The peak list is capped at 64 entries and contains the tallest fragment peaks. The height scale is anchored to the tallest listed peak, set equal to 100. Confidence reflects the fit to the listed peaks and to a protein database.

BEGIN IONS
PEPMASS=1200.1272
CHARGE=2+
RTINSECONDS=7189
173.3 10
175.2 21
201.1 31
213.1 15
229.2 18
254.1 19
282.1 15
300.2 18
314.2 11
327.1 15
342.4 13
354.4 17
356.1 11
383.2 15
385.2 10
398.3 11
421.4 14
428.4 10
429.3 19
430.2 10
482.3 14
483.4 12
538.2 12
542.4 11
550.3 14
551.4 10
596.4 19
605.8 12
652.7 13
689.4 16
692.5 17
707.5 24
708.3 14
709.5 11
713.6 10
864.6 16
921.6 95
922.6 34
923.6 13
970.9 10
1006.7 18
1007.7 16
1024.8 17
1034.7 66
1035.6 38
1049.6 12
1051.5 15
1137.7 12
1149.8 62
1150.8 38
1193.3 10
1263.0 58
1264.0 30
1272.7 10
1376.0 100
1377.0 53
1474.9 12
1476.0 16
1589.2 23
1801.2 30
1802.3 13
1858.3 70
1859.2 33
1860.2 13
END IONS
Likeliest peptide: EAVELGPDNVLLDLGGGSLEFVR, firm
PTMs: none
Formula: C106H171N27O36
Calculated mass: 2398.2380 Da
Precursor error: +0.8 ppm
Backbone bonds with an ion: 16 of 22
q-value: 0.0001
Measured neutral mass: 2398.240 Da
Residues whose order the peaks leave open: E1-A2, P7-D8, G16-L19, F21-V22
Annotated peaks: y13+ (1376.0), y9+ (921.6), y18+ (1858.3), y10+ (1034.7), y11+ (1149.8), y12+ (1263.0), y13+ M+1 (1377.0), y10+ M+1 (1035.6), y11+ M+1 (1150.8), y9+ M+1 (922.6), y18+ M+1 (1859.2), b2+ (201.1), y12+ M+1 (1264.0), y17+ (1801.2), y15+ (1589.2), y1+ (175.2), b4+ (429.3), b3+ (300.2), b10-H2O+ (1006.7), b10+ (1024.8), y8+ (864.6), b3-H2O+ (282.1), y3+ (421.4), y4+ (550.3), y17+ M+1 (1802.3), b11+ (1137.7), y14+ (1474.9), b5+ (542.4), a2+ (173.3)

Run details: Cleaved with trypsin. Precursor fragmentation: HCD. Fragment masses are of low resolution, good to about 0.5 m/z.